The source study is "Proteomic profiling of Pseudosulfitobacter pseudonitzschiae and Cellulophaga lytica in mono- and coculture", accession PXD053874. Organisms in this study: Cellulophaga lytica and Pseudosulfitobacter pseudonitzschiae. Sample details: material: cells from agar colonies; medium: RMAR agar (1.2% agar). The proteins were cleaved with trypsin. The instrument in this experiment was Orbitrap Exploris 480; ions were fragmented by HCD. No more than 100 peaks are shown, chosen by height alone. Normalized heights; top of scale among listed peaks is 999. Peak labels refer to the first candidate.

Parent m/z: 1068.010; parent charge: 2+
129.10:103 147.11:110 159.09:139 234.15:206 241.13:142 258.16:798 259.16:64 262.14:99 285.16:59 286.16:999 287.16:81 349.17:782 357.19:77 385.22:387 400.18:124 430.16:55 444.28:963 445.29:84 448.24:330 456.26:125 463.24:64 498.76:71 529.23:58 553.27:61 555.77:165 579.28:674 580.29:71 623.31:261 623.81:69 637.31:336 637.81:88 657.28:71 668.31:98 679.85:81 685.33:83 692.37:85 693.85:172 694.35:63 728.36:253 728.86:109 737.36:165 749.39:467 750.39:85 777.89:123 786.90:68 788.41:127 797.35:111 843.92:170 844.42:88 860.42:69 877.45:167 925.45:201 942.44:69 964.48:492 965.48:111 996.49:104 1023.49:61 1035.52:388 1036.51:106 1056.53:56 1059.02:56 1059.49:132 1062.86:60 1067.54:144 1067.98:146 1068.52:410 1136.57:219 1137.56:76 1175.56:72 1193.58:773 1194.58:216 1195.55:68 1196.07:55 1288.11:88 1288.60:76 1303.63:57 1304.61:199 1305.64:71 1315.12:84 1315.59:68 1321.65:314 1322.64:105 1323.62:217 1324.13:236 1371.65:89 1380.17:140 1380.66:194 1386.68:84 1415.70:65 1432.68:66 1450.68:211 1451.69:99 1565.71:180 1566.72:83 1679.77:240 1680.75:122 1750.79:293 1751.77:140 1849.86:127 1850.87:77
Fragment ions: y1 = 147.11, y2 = 262.14, y3 = 349.17, y4 = 448.24, y5 = 579.28, y6 = 692.37, y7 = 749.39, y8 = 877.45, y9 = 964.48, y10 = 1035.52, y11 = 1136.57, y12 = 1193.58, y13 = 1321.65, y14 = 1450.68, y15 = 1565.71, y16 = 1679.77, y17 = 1750.79, y18 = 1849.86, b2 = 286.16, b3 = 385.22, b4 = 456.26, b6 = 685.33, b8 = 942.44, y1-H2O = 129.10, y8-NH3 = 860.42, y13-H2O = 1303.63, y13-NH3 = 1304.61, y14-H2O = 1432.68, b5-NH3 = 553.27, b6-NH3 = 668.31, b7-NH3 = 797.35, a2 = 258.16, prec-NH3++ = 1059.49, internal VAN = 285.16, internal VAND = 400.18, internal ANDE = 430.16, imm. W = 159.09, a2 M+1 = 259.16, b2 M+1 = 287.16, y5 M+1 = 580.29, y7 M+1 = 750.39, y9 M+1 = 965.48, y12 M+1 = 1194.58, y13 M+1 = 1322.64, y14 M+1 = 1451.69, y15 M+1 = 1566.72, y18 M+1 = 1850.87
Ranked matches:
#1 WVVANDEQGTASQGIMVSDK (99%)
Calculated mass: 2134.0001 Da | Intensity explained: 59% | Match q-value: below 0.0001 | Measured neutral mass: 2134.005 Da